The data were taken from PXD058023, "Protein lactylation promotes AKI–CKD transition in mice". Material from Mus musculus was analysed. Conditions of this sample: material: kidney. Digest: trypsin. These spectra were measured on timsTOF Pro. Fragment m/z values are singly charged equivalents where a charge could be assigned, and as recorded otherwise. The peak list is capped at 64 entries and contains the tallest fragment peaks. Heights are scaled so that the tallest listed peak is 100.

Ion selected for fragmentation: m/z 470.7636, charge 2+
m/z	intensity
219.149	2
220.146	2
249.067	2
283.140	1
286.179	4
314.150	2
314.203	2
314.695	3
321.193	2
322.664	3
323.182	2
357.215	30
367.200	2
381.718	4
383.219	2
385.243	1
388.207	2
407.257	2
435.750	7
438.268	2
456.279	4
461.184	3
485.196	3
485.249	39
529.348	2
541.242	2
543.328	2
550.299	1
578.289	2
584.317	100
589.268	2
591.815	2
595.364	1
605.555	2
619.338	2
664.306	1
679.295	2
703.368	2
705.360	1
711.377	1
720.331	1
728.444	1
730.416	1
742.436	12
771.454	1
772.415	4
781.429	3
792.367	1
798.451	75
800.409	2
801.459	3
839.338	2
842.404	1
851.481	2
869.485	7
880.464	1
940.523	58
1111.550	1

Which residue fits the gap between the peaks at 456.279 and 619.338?
Measured gap 163.059 versus residue mass 163.063: a match to tyrosine (Y).

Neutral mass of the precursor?
939.513 Da, where the mass equals 2 times (m/z − 1.00728).

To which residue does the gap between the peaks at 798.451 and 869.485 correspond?
For a gap of 71.034, the match is alanine (A), with residue mass 71.037.

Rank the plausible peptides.
  AAK(hib)VYFR	probable, 90%

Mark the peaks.
  357.215 b3
  385.243 int AK(hib)V
  438.268 b4-H2O
  456.279 b4
  485.249 y3
  584.317 y4
  619.338 b5
  781.429 y5-NH3
  798.451 y5
  869.485 y6
  940.523 parent

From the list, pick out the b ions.
b3, b4 and b5.

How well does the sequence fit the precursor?
theoretical_mz=470.7662; error=-5.5 ppm.